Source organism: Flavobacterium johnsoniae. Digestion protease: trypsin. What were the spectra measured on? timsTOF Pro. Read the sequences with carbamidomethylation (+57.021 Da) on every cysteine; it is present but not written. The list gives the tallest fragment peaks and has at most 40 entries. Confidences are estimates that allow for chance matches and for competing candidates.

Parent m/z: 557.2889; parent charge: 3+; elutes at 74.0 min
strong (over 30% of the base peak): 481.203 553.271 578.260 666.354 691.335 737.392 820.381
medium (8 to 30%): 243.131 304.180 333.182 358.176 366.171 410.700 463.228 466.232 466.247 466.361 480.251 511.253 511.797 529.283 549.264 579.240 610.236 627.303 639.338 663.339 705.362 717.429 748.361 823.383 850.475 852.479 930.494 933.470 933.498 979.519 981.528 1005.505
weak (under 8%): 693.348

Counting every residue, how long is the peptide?
14 residues.

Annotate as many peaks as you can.
466.247 y3 +YQR | 553.271 y4 +S | 666.354 y5 +L | 737.392 y6 +A | 850.475 y7 +I | 979.519 y8 +E | 366.171 b3 +HDL | 481.203 b4 +D | 578.260 b5 +P | 691.335 b6 +I | 820.381 b7 +E | 410.700 b7^2 | 933.470 b8 +I | 748.361 b13^2 | 663.339 a6 | 243.131 int IE

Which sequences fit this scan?
HDLDPIEIALSYQR
Match confidence: almost certain
Not ruled out: nothing close

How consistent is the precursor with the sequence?
Calc. m/z 557.2897, error -1.4 ppm.

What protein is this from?
Chromosome partitioning protein, ParB family (SAMN05444388_103186, A0A1M7DPR8), residues 134 to 147; number of other genes with the same peptide: 1.